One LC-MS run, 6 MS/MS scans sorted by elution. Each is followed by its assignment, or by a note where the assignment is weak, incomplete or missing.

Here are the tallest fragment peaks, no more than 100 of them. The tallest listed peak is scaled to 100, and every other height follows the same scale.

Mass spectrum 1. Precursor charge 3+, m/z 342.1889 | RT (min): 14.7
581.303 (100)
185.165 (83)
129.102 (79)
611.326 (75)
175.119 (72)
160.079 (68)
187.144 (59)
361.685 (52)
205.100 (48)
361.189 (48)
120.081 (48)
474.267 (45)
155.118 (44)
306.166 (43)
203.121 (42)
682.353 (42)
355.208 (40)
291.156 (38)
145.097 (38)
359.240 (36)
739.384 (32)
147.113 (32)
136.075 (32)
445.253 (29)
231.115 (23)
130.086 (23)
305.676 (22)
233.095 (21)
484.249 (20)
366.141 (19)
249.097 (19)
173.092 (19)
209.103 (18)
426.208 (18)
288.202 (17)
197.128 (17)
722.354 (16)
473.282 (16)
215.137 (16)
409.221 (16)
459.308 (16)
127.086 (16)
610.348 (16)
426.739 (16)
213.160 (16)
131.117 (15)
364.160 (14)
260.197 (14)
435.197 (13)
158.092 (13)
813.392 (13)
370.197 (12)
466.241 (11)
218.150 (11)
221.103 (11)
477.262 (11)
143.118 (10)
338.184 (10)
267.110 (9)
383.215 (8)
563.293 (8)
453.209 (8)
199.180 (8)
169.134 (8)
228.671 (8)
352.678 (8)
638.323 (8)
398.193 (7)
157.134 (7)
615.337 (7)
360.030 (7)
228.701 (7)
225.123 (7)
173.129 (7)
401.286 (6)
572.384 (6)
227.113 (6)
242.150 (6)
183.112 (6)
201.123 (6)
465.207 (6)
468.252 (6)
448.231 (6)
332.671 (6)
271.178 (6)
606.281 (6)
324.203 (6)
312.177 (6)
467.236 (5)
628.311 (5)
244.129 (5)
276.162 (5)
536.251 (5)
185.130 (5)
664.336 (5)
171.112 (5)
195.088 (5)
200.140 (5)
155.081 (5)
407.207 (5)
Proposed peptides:
- ATLQHN[+0.9840]ALR | firm
Theoretical neutral mass: 1023.5461 Da; Intensity explained: 25%; Order not fixed by the main ion series: none
Assignments: 175.119 (y1); 288.202 (y2); 359.240 (y3); 474.267 (y4); 611.326 (y5); 306.166 (y5^2+); 739.384 (y6); 370.197 (y6^2+); 426.739 (y7^2+); 477.262 (y8^2+); 173.092 (b2); 158.092 (y1-NH3); 271.178 (y2-NH3); 722.354 (y6-NH3); 361.685 (y6-NH3^2+); 468.252 (y8-H2O^2+); 155.081 (b2-H2O); 145.097 (a2)

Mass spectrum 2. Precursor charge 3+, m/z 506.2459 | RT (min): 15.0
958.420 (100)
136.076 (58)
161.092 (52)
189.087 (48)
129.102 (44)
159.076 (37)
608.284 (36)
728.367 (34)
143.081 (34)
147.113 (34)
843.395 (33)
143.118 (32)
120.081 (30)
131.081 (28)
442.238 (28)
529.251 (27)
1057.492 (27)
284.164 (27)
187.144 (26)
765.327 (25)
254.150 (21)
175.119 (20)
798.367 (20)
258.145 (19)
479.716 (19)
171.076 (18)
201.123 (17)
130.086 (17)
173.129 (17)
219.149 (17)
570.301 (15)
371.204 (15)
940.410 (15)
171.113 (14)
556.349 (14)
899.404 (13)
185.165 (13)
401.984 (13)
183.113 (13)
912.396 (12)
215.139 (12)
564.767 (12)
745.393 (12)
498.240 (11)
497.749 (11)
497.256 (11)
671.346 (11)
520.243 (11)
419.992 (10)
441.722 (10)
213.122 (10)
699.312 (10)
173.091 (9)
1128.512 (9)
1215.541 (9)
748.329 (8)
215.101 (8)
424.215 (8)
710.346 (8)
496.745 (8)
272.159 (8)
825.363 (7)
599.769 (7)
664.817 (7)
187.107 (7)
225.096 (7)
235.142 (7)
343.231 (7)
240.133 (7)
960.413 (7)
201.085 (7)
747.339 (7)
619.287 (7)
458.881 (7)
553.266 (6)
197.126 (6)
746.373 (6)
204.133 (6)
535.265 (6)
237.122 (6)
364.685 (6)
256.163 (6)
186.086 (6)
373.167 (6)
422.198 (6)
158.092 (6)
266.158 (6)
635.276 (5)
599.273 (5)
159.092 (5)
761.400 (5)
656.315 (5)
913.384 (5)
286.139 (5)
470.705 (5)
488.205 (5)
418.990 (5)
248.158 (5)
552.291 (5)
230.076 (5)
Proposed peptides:
- STISAVDDGTQASHK | firm
Theoretical neutral mass: 1515.7165 Da; Intensity explained: 65%; Cleavage: one end was not made by the enzyme; Order not fixed by the main ion series: S1-T2, S13-H14
Assignments: 147.113 (y1); 371.204 (y3); 442.238 (y4); 570.301 (y5); 671.346 (y6); 728.367 (y7); 364.685 (y7^2+); 843.395 (y8); 422.198 (y8^2+); 958.420 (y9); 479.716 (y9^2+); 1057.492 (y10); 529.251 (y10^2+); 1128.512 (y11); 564.767 (y11^2+); 1215.541 (y12); 608.284 (y12^2+); 664.817 (y13^2+); 189.087 (b2); 129.102 (y1-H2O); 130.086 (y1-NH3); 266.158 (y2-H2O); 552.291 (y5-H2O); 553.266 (y5-NH3); 710.346 (y7-H2O); 940.410 (y9-H2O); 470.705 (y9-H2O^2+); 520.243 (y10-H2O^2+); 599.273 (y12-H2O^2+); 599.769 (y12-NH3^2+); 171.076 (b2-H2O); 284.164 (b3-H2O); 656.315 (b7-H2O); 161.092 (a2); 131.081 (internal SA-CO); 143.118 (internal AV-CO); 159.076 (internal SA); 171.113 (internal AV); 173.129 (internal IS-CO); 183.113 (internal IS-H2O); 187.107 (internal VD-CO); 187.144 (internal TI-CO); 201.123 (internal IS); 215.101 (internal VD); 215.139 (internal TI); 225.096 (internal SH); 240.133 (internal SAV-H2O); 254.150 (internal ISA-H2O); 258.145 (internal SAV); 272.159 (internal ISA); 286.139 (internal AVD)

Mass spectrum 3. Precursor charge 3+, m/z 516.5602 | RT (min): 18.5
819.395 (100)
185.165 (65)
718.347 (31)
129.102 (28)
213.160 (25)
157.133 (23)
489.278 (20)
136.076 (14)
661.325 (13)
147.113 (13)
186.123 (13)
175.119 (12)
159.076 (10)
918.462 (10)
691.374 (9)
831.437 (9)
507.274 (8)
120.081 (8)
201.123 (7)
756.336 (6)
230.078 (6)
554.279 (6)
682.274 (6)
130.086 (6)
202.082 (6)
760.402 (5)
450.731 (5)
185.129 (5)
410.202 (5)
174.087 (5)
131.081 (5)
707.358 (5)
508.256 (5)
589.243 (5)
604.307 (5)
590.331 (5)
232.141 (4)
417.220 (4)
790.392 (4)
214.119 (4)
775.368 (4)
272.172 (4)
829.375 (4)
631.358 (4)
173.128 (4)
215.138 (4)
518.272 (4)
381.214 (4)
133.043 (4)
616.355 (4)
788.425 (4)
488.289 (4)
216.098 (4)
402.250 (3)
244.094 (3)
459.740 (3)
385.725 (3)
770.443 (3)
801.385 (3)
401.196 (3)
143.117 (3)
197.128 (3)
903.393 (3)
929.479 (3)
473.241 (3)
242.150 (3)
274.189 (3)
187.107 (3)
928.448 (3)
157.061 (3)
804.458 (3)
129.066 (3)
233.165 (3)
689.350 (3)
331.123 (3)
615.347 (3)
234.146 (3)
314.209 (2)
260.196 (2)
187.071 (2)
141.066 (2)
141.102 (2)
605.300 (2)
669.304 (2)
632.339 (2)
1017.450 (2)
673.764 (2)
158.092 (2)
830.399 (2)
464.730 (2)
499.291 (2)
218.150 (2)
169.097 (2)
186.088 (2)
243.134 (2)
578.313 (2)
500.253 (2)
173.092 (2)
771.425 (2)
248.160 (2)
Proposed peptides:
- AIGEC[+57.0215]NFSDHGANR | good
Theoretical neutral mass: 1546.6583 Da; Intensity explained: 13%; Cleavage: one end was not made by the enzyme; Order not fixed by the main ion series: A1-I2, N6-F7, G11-N13
Assignments: 175.119 (y1); 417.220 (y4); 554.279 (y5); 669.304 (y6); 756.336 (y7); 1017.450 (y9); 589.243 (y10^2+); 682.274 (y12^2+); 185.129 (b2); 242.150 (b3); 158.092 (y1-NH3); 673.764 (y12-NH3^2+); 157.133 (a2); 120.081 (imm(F)); 133.043 (imm(C(cam)))

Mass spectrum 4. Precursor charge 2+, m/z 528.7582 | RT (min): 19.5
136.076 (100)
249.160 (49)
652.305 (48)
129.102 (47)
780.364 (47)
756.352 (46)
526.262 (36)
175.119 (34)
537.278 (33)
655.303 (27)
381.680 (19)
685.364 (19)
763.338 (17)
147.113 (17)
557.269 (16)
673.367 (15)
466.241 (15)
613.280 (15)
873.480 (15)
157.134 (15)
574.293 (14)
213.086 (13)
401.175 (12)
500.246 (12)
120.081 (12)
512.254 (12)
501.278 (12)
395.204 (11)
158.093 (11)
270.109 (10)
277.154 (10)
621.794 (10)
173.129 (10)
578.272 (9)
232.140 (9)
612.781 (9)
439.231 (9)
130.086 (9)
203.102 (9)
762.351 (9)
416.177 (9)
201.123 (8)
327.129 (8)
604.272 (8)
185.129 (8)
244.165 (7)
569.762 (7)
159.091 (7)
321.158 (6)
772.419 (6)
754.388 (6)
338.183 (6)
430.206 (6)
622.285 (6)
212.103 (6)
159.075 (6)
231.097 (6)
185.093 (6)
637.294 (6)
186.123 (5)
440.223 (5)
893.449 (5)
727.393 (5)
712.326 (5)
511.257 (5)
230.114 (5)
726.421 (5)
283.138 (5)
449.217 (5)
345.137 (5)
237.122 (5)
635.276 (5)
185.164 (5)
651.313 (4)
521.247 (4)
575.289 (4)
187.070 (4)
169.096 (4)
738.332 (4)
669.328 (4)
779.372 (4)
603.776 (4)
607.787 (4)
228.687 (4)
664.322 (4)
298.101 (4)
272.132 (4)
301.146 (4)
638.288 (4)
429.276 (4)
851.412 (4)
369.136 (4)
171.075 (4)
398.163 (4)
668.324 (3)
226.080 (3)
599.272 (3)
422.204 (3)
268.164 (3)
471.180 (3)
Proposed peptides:
- YLQN[+0.9840]AAYGR | firm
Theoretical neutral mass: 1055.5036 Da; Intensity explained: 35%; Order not fixed by the main ion series: none
Assignments: 175.119 (y1); 232.140 (y2); 395.204 (y3); 466.241 (y4); 537.278 (y5); 652.305 (y6); 780.364 (y7); 893.449 (y8); 277.154 (b2); 158.093 (y1-NH3); 449.217 (y4-NH3); 635.276 (y6-NH3); 763.338 (y7-NH3); 249.160 (a2); 136.076 (imm(Y))

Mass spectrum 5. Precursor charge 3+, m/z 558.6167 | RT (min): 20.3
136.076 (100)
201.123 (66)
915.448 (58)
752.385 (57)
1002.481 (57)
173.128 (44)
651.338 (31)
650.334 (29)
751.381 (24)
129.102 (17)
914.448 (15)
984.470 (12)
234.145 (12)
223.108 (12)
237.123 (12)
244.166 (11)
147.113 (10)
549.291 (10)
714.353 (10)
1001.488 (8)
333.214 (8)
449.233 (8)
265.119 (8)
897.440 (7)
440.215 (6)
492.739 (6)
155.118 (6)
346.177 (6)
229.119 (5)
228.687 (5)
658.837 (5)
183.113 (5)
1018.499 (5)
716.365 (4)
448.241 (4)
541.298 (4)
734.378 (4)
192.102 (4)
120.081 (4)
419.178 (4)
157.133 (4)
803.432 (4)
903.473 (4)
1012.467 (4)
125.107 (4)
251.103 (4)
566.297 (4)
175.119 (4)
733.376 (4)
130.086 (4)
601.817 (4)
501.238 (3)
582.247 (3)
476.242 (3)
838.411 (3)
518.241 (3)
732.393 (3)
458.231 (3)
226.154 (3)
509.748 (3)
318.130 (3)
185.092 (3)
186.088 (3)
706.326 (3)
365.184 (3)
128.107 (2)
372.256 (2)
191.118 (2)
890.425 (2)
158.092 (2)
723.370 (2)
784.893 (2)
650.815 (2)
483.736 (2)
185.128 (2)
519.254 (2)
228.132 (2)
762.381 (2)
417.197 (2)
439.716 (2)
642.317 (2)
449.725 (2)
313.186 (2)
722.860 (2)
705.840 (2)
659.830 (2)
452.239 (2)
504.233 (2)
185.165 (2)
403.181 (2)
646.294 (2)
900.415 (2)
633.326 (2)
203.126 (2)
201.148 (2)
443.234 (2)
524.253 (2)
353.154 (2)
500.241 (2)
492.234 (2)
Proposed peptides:
- DLQNALDEC[+57.0215]NKKPK isolated at M+1 | good
Theoretical neutral mass: 1671.8250 Da; Intensity explained: 20%; Order not fixed by the main ion series: D1-L2, E8-K11
Assignments: 147.113 (y1); 244.166 (y2); 372.256 (y3); 903.473 (y7); 452.239 (y7^2+); 1018.499 (y8); 509.748 (y8^2+); 566.297 (y9^2+); 601.817 (y10^2+); 658.837 (y11^2+); 722.860 (y12^2+); 229.119 (b2); 129.102 (y1-H2O); 130.086 (y1-NH3); 226.154 (y2-H2O); 443.234 (y7-H2O^2+); 1001.488 (y8-NH3); 501.238 (y8-NH3^2+); 714.353 (y12-NH3^2+); 524.253 (b5-H2O); 706.326 (b12-H2O^2+); 201.123 (a2)

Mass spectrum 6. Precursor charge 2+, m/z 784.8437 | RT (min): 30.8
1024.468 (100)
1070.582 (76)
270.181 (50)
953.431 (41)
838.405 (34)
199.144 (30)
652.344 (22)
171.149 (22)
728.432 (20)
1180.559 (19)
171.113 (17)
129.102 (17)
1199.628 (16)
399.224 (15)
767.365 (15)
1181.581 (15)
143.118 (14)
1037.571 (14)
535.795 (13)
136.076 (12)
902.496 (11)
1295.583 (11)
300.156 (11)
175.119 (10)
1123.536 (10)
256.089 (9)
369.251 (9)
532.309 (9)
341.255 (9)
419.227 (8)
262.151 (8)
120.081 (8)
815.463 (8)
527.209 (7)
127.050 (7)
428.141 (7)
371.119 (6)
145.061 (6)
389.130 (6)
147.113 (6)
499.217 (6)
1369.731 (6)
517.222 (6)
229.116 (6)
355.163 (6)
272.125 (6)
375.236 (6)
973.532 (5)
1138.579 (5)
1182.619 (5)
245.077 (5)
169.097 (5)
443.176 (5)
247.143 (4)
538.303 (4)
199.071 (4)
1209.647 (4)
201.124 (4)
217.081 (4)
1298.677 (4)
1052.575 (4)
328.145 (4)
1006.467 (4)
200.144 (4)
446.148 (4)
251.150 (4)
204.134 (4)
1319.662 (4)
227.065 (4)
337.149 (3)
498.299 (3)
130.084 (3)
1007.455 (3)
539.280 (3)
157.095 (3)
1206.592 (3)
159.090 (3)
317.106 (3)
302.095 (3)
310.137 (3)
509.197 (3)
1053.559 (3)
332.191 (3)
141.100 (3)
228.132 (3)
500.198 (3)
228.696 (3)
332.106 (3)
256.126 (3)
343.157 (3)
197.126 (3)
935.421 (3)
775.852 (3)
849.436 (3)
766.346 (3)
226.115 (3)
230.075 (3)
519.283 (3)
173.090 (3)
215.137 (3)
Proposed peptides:
- GSEDGIGDADNYISR | fair
Assignments: 175.119 (y1); 262.151 (y2); 375.236 (y3); 538.303 (y4); 652.344 (y5); 767.365 (y6); 838.405 (y7); 953.431 (y8); 1123.536 (y10); 1180.559 (y11); 1295.583 (y12); 145.061 (b2); 389.130 (b4); 446.148 (b5); 935.421 (y8-H2O); 127.050 (b2-H2O); 256.089 (b3-H2O); 371.119 (b4-H2O); 428.141 (b5-H2O); 228.132 (internal GIG); 302.095 (internal EDG); 332.106 (internal SED); 136.076 (imm(Y))

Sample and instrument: The peptides come from proteins digested with trypsin. Acquired on Q Exactive HF with HCD.